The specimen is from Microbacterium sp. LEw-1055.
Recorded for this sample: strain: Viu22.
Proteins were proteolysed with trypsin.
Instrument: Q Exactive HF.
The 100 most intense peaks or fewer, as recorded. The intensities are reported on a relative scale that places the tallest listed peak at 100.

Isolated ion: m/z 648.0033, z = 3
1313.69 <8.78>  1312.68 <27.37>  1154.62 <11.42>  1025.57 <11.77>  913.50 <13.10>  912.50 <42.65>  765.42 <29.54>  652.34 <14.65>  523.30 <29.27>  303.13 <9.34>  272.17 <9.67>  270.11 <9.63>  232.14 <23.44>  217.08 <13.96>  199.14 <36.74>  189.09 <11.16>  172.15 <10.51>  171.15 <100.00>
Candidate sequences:
#1 VVTDSQGTELFLEYKGR [0.99]
Mods: none
Chemical formula: C86H136N22O29
Calculated monoisotopic mass: 1940.9844 Da
Intensity explained: 88%
Bond coverage: 9 of 16
Labelled peaks:
171.15 → a2
172.15 → a2 iso1
189.09 → TD-CO internal
199.14 → b2
217.08 → TD internal
232.14 → y2
523.30 → y4
652.34 → y5
765.42 → y6
912.50 → y7
1025.57 → y8
1154.62 → y9
1312.68 → y11